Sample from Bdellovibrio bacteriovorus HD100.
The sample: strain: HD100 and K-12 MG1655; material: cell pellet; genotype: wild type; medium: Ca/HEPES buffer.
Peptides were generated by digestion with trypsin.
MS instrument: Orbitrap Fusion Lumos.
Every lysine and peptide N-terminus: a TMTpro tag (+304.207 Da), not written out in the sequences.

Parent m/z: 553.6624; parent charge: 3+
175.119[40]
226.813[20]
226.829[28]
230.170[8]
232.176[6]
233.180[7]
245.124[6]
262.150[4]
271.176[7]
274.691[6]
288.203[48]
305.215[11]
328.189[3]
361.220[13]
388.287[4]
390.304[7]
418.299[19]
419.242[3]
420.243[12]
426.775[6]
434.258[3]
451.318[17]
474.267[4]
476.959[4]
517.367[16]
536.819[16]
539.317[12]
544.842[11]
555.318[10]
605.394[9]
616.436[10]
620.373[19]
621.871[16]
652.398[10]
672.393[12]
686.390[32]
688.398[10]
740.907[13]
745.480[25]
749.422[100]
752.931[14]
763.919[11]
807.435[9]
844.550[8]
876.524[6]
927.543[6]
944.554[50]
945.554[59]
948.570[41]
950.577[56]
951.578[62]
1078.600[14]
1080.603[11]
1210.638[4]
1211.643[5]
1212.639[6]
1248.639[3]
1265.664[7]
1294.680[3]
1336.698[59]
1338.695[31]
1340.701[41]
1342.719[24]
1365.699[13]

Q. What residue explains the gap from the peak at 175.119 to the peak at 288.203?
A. Peak-to-peak difference 113.084; matches leucine or isoleucine (L/I), residue mass 113.084.

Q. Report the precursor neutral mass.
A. In daltons, 1657.965, from (m/z − 1.00728) × 3.

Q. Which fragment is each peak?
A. y(2) 288.203, y(1) 175.119, b(7)²⁺ 686.390, y(8)²⁺ 620.373, b(4)²⁺ 536.819, b(6)²⁺ 621.871, b(1) 420.243, cleaved tag 305.215, y(7) 807.435, y(2)-NH3 271.176, b(2)²⁺ 426.775, y(4) 474.267

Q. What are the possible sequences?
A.
  DKYGIGELR (very strong)
Probable co-eluting peptide: IVVEVSR, 2+, precursor 553.35. Ions: y(2) 262.150, y(3) 361.220, b(2) 517.367, b(3) 616.436, y(6) 688.398, b(4) 745.480, b(5) 844.550